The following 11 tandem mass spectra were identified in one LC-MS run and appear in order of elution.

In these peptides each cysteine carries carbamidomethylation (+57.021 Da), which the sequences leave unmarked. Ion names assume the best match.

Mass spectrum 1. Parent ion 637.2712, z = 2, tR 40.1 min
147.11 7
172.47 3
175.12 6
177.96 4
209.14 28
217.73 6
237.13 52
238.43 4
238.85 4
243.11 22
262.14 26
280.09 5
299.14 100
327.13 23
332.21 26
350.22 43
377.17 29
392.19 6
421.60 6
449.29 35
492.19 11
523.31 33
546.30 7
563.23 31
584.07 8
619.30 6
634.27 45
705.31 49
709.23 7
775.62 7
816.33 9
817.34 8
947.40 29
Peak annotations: 147.11 y1, 243.11 int(NQ), 262.14 y2, 299.14 a2, 327.13 b2, 377.17 y3, 492.19 y4, 563.23 y5, 634.27 y6, 705.31 y7, 947.40 y9
Candidates, best first: {"YYNQAAADDDK": "99%"}
Stretches of unproven order: N3-Q4

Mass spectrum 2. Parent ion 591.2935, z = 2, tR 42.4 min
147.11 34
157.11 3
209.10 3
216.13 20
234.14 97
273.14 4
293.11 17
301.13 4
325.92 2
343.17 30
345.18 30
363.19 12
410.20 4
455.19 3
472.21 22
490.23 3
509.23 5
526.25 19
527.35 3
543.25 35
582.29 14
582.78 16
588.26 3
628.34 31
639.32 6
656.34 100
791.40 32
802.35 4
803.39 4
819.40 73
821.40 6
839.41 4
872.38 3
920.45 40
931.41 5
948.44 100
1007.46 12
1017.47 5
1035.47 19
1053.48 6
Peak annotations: 147.11 y1, 216.13 y2-H2O, 234.14 y2, 293.11 int(YE), 343.17 b3, 345.18 y3-H2O, 363.19 y3, 410.20 b7 2+, 455.19 b4-NH3, 472.21 b4, 509.23 y4-NH3, 526.25 y4, 543.25 b5, 582.29 p-H2O 2+, 582.78 p-NH3 2+, 628.34 a6, 656.34 b6, 791.40 a7, 819.40 b7, 821.40 y7-H2O, 839.41 y7, 920.45 a8, 948.44 b8, 1007.46 y9-H2O, 1017.47 b9-H2O, 1035.47 b9
Candidates, best first: {"RADEALYESK": "99%"}
Stretches of unproven order: R1-D3

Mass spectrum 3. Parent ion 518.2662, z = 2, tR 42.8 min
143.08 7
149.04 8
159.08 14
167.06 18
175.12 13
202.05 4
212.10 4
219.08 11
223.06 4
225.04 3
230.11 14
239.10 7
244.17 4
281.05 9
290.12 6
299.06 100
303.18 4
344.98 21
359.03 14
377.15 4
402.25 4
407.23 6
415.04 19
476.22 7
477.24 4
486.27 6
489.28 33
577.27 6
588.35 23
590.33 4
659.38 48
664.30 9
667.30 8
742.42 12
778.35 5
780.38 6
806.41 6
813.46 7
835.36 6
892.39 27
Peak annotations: 159.08 b2, 175.12 y1, 212.10 b3-H2O, 230.11 b3, 290.12 int(AAM[Oxidation]), 303.18 y2, 377.15 b4, 402.25 y3, 486.27 p-CH4SO 2+, 489.28 y4, 588.35 y5, 659.38 y6, 742.42 y7-CH4SO, 806.41 y7, 813.46 y8-CH4SO
Candidates, best first: {"SAAM[Oxidation]AVSVQR": "99%"}
Stretches of unproven order: S1-A2

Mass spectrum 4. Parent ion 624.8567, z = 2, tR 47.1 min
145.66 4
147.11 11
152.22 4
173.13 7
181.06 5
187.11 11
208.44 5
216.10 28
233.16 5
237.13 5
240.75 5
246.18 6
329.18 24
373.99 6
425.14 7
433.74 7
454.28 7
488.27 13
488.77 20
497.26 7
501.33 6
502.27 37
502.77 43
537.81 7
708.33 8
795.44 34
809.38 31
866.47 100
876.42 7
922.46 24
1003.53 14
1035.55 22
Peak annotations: 147.11 y1, 237.13 int(HV), 246.18 y2, 433.74 b8 2+, 454.28 y4, 502.27 b9 2+, 502.77 b9 2+ 13C, 795.44 b7, 866.47 b8, 1003.53 b9
Candidates, best first: {"GRLEPIEAHVK": "90%"}
Stretches of unproven order: G1-E7
Probably co-isolated: SQLITSYSHSK/2 at m/z 625.83, with 216.10 b2, 329.18 b3, 708.33 y6, 809.38 y7, 922.46 y8, 1035.55 y9

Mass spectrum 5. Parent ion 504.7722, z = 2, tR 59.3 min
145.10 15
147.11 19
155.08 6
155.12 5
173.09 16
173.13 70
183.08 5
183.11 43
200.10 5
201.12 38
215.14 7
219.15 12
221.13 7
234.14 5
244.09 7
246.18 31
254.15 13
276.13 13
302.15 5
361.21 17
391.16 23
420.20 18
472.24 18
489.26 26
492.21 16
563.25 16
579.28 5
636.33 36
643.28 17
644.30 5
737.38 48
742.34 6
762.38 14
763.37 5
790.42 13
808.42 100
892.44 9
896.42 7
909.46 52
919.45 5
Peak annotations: 145.10 int(TA-CO), 147.11 y1, 155.08 int(TA-H2O), 173.09 int(TA), 173.13 a2, 183.11 b2-H2O, 201.12 b2, 244.09 int(QD), 246.18 y2, 254.15 b3-H2O, 276.13 int(FQ), 361.21 y3, 391.16 int(FQD), 472.24 y4-NH3, 489.26 y4, 492.21 int(TFQD), 636.33 y5, 737.38 y6, 808.42 y7, 892.44 y8-NH3, 909.46 y8
Candidates, best first: {"VTATFQDVK": "99%"}
Stretches of unproven order: none

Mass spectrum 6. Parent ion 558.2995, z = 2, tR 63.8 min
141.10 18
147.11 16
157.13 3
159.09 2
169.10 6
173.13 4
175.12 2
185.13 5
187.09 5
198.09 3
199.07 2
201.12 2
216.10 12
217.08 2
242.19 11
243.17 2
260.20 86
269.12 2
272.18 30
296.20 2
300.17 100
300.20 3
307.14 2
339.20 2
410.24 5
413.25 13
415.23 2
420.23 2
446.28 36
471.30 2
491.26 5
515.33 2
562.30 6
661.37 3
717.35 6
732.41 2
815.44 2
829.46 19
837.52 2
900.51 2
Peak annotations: 147.11 y1, 198.09 b2-H2O, 199.07 b2-NH3, 216.10 b2, 269.12 b3-H2O, 307.14 y2, 415.23 y8 2+, 420.23 y3, 491.26 y4, 562.30 y5, 661.37 y6, 732.41 y7, 829.46 y8
Candidates, best first: {"NTAPAVAALCK": "99%"}
Stretches of unproven order: N1-T2

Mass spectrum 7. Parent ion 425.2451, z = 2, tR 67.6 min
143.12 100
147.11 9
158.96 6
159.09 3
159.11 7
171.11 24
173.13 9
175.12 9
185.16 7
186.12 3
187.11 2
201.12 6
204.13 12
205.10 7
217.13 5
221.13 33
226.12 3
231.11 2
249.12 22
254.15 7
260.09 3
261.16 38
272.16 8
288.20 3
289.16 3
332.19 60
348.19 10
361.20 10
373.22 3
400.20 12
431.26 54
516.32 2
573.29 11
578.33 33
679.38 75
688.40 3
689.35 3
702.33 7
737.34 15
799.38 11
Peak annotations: 143.12 a2, 147.11 y1, 171.11 b2, 186.12 y2-H2O, 187.11 y2-NH3, 204.13 y2, 221.13 int(TF-CO), 231.11 int(TF-H2O), 249.12 int(TF), 254.15 b3-H2O, 261.16 y3, 272.16 b3, 332.19 y4, 348.19 int(TFV), 431.26 y5, 578.33 y6, 679.38 y7
Candidates, best first: {"GITFVAGGK": "99%"}
Stretches of unproven order: G1-I2

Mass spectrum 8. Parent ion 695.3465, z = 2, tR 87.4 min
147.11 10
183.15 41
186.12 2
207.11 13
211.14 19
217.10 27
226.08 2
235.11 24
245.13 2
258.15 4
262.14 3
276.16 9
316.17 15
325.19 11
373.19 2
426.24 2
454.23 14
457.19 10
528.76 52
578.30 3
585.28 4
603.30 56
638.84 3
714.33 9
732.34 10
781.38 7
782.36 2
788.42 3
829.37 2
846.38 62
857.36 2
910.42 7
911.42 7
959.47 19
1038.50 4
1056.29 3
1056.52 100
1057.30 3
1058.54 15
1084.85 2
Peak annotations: 147.11 y1, 183.15 int(PI-CO), 207.11 a2, 211.14 int(PI), 217.10 b2-H2O, 235.11 b2, 258.15 y2-H2O, 276.16 y2, 316.17 b3-H2O, 325.19 int(PIN), 454.23 int(PINE), 457.19 int(EPTE), 528.76 y9 2+, 578.30 y10 2+, 585.28 y5-H2O, 603.30 y5, 714.33 y6-H2O, 732.34 y6, 846.38 y7, 959.47 y8, 1038.50 y9-H2O, 1056.52 y9
Candidates, best first: {"FSVPINEPTEEK": "99%"}
Stretches of unproven order: F1-S2, P8-E10

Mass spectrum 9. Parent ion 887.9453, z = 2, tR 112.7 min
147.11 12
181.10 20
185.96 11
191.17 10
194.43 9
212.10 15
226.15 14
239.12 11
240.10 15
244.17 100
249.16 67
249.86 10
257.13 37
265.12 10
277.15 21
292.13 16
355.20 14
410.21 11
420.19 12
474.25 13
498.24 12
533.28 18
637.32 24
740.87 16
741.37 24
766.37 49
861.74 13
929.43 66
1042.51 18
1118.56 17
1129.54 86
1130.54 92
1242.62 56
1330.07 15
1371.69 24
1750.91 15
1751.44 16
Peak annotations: 147.11 y1, 226.15 y2-H2O, 244.17 y2, 249.16 a2, 257.13 int(QQ), 265.12 int(YT), 277.15 b2, 292.13 int(YQ), 355.20 y3-H2O, 420.19 int(YQQ), 474.25 y4, 533.28 b4, 637.32 y5, 740.87 y12-H2O 2+, 741.37 y12-NH3 2+, 766.37 y6, 929.43 y7, 1042.51 y8, 1129.54 y9, 1130.54 y9 13C, 1242.62 y10
Candidates, best first: {"LYQQLSIYEYTEPK": "99%"}
Stretches of unproven order: L1-Y2, T11-E12

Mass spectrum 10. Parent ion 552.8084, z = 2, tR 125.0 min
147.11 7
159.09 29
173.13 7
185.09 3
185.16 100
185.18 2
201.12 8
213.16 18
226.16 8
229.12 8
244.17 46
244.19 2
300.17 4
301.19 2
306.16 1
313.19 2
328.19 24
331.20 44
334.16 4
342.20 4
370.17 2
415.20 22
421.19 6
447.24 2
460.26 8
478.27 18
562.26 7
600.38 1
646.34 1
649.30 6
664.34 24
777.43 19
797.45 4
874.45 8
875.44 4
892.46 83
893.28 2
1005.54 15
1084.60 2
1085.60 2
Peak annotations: 147.11 y1, 159.09 W immonium, 185.09 int(SP), 185.16 a2, 201.12 int(ID-CO), 213.16 b2, 226.16 y2-H2O, 229.12 int(ID), 244.17 y2, 300.17 int(LW), 306.16 int(WF-CO), 313.19 y3-H2O, 328.19 b3, 331.20 y3, 334.16 int(WF), 342.20 int(IDL), 415.20 int(DLW), 421.19 int(WFS), 447.24 int(LWF), 460.26 y4-H2O, 478.27 y4, 562.26 int(DLWF), 646.34 y5-H2O, 664.34 y5, 777.43 y6, 874.45 y7-H2O, 892.46 y7, 1005.54 y8
Candidates, best first: {"VIDLWFSPK": "99%"}
Stretches of unproven order: none

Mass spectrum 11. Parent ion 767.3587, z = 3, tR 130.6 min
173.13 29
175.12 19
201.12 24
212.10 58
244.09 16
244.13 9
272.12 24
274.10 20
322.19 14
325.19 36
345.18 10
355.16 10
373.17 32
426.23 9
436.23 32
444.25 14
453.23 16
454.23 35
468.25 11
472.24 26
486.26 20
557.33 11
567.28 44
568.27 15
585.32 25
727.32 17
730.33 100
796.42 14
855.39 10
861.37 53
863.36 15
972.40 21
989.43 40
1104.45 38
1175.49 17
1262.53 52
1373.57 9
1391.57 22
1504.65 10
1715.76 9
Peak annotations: 173.13 a2, 175.12 y1, 201.12 b2, 212.10 int(PN), 244.09 int(DQ), 272.12 int(DGV), 274.10 int(TDG), 322.19 y2, 325.19 int(LPN), 345.18 a4, 355.16 b4-H2O, 373.17 b4, 436.23 y3, 444.25 a5, 454.23 b5-H2O, 472.24 b5, 557.33 a6, 567.28 y4, 585.32 b6, 730.33 y5, 796.42 b8, 861.37 y6, 972.40 y7-NH3, 989.43 y7, 1175.49 y9, 1262.53 y10, 1373.57 y11-H2O, 1391.57 y11, 1504.65 y12, 1715.76 y14
Candidates, best first: {"VTDGVLPNIESADQMYMNFR": "99%"}
Stretches of unproven order: V1-T2, D3-G4, P7-N8, A12-D13

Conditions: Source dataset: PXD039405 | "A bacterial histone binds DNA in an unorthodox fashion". Sample details: organism: Bdellovibrio bacteriovorus; material: cells; extract: whole cell extract; method: Q Exactive, HCD, 120 min gradient. Digestion was done with trypsin. Note that fragmentation was by HCD.